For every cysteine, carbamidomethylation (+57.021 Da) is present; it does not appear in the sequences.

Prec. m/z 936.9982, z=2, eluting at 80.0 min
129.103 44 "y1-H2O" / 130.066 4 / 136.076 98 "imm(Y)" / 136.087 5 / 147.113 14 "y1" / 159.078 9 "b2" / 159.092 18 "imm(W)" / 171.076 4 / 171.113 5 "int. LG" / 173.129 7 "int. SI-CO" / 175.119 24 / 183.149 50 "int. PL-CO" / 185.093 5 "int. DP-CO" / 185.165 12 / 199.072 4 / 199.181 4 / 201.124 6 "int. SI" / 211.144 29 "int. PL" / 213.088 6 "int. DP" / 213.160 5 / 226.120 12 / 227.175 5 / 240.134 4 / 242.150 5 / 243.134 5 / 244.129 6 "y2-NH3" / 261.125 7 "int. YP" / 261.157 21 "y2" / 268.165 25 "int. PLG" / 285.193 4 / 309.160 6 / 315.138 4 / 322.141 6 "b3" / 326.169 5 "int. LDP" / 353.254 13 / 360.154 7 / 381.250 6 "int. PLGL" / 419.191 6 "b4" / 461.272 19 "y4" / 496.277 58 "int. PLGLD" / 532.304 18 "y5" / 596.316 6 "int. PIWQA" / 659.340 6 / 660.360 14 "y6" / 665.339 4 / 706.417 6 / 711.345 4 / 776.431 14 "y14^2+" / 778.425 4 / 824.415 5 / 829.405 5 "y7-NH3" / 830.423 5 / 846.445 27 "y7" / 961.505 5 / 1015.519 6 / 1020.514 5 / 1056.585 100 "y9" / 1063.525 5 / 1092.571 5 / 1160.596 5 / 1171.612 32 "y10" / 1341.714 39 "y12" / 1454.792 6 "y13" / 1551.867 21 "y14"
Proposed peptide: SAYPLGLDPIWQASINK
ID confidence: high, 99%
PTMs: none | Monoisotopic mass: 1871.9781 Da | Cleavages seen: 12 of 16 | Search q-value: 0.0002 | Precursor neutral mass: 1871.982 Da

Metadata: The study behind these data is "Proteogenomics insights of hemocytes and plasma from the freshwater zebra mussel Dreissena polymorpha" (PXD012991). Sample source (organism): Dreissena polymorpha. Proteins were digested with trypsin. MS used: Q Exactive.